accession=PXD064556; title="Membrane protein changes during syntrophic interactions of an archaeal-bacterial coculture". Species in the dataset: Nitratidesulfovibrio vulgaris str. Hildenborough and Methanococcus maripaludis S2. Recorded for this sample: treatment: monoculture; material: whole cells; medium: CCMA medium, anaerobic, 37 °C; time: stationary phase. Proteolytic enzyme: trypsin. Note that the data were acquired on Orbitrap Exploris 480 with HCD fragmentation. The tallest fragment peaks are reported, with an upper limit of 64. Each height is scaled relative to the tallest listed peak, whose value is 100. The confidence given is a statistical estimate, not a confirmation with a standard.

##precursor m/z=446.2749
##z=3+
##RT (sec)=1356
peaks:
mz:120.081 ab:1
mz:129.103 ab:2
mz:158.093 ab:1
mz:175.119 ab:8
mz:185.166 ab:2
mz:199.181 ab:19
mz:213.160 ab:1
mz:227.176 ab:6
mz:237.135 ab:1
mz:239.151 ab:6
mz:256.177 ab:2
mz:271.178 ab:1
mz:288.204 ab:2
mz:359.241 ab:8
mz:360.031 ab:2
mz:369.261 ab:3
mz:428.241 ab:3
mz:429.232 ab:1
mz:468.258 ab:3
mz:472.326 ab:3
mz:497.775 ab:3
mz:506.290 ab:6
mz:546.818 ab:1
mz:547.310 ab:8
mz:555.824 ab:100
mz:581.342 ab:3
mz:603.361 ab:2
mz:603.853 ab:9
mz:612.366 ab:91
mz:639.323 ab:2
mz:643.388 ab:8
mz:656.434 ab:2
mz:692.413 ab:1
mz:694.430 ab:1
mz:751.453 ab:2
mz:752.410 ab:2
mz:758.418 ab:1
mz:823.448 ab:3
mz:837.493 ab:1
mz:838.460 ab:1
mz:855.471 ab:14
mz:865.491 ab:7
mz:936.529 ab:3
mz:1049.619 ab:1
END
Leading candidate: ILVRPDGNLAIR
Estimated probability: 0.99
Molecular formula: C59H105N19O16 | Calculated mass: 1335.7987 Da | Mass error: +3.1 ppm | Matched intensity: 91% | Bonds covered: 11 of 11 | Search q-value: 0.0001 | Protein match: Anhydromevalonate phosphate decarboxylase (MMP1288, Q6LXR1) | Organism: Methanococcus maripaludis | Observed mass: 1335.803 Da
Assigned peaks:
555.824	y10 2+
612.366	y11 2+
199.181	a2
855.471	y8
603.853	y11-NH3 2+
175.119	y1
643.388	y6
547.310	y10-NH3 2+
359.241	y3
865.491	b8
227.176	b2
506.290	y9 2+
428.241	y8 2+
497.775	y9-NH3 2+
468.258	int. VRPD
472.326	y4
369.261	int. LVR
288.204	y2
256.177	int. VR
603.361	y11-H2O 2+
751.453	b7
185.166	int. LV-CO
271.178	y2-NH3
546.818	y10-H2O 2+
837.493	a8
1049.619	b10
758.418	y7
213.160	int. LV
158.093	y1-NH3
694.430	b6